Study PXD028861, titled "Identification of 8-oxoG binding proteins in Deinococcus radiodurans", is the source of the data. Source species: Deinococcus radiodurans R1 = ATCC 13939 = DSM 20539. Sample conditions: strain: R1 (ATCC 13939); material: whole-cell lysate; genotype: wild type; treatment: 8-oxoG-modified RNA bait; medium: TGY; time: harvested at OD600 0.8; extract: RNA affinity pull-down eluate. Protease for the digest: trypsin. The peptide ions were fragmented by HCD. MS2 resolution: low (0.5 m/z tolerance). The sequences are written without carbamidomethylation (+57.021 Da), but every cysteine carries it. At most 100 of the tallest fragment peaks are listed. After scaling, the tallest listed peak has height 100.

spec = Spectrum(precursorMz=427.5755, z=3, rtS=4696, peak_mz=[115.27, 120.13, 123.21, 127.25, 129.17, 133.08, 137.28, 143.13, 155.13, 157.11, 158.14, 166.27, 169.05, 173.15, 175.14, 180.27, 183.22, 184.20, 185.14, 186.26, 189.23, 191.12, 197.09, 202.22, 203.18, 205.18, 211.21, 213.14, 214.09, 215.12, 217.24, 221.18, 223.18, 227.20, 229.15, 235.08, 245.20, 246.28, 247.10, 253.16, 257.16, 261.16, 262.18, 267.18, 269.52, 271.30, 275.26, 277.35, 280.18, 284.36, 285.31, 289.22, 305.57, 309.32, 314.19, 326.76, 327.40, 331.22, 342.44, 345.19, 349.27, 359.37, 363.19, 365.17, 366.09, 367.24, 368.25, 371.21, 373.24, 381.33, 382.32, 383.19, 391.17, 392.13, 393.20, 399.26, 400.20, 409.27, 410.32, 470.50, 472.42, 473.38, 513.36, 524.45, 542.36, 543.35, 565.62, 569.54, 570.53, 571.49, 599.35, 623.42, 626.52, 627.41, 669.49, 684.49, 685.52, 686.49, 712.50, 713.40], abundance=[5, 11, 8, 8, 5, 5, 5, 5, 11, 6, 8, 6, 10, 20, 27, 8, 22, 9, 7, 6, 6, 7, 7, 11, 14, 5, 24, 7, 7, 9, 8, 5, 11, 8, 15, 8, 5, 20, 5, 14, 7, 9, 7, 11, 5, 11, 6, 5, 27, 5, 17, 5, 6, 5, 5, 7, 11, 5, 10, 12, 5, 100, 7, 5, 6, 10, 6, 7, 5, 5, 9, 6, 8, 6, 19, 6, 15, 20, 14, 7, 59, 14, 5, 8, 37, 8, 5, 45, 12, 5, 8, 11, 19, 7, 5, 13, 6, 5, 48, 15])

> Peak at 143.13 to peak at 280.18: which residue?
Subtraction gives 137.05, which matches the residue mass of histidine (H) (137.06).

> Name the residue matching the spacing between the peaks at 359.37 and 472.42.
Spacing 113.05 -> leucine or isoleucine (L/I), residue mass 113.08.

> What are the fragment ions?
| m/z | ion |
|---|---|
| 175.14 | y1 |
| 246.28 | y2 |
| 359.37 | y3 |
| 472.42 | y4 |
| 569.54 | y5 |
| 285.31 | y5 2+ |
| 626.52 | y6 |
| 143.13 | b2 |
| 280.18 | b3 |
| 542.36 | b5 |
| 712.50 | b7 |
| 409.27 | b4-H2O |
| 120.13 | immonium F |
| 473.38 | y4 13C |
| 543.35 | b5 13C |
| 570.53 | y5 13C |
| 627.41 | y6 13C |
| 713.40 | b7 13C |

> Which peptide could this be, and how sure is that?
AAHFDLGPLLAR
Confidence in the match: firm
Competing matches: nothing close